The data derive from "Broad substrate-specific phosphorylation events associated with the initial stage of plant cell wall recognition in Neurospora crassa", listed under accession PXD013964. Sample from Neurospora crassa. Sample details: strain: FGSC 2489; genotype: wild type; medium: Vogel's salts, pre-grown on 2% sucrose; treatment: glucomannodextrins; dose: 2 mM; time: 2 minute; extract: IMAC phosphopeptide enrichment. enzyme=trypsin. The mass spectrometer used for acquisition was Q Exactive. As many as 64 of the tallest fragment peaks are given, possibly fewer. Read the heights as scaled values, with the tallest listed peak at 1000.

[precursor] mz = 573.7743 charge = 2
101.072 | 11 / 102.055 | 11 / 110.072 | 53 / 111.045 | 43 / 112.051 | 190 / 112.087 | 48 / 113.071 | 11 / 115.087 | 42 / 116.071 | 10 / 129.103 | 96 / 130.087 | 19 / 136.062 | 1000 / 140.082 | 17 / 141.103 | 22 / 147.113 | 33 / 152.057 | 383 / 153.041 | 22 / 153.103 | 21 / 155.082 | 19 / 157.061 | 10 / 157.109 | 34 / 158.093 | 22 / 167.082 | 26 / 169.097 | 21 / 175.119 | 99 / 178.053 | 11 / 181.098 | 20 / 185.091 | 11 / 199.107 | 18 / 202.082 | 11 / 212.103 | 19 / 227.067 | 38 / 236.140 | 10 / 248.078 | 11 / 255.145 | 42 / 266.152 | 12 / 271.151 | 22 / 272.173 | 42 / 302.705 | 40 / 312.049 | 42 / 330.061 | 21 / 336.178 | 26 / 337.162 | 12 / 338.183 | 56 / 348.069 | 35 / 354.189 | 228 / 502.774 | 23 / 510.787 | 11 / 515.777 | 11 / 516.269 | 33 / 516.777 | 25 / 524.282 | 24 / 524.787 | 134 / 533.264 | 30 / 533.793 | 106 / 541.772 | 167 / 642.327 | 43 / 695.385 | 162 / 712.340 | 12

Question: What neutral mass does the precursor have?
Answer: From (m/z − 1.00728) × 2 we get 1145.534 Da.

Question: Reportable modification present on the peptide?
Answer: Yes, modified as follows: phosphorylation on T3.

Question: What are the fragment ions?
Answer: 101.072 (Q immonium), 112.087 (R-NH3 immonium), 157.109 (y1-H2O), 158.093 (y1-NH3), 175.119 (y1), 255.145 (y2-NH3), 271.151 (b2), 272.173 (y2), 354.189 (b3-H3PO4), 524.787 (precursor-H3PO4++), 695.385 (y6)

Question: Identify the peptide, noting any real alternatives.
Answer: RNT(ph)PPQTPR, probability 98%

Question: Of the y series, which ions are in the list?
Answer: y1, y2 and y6.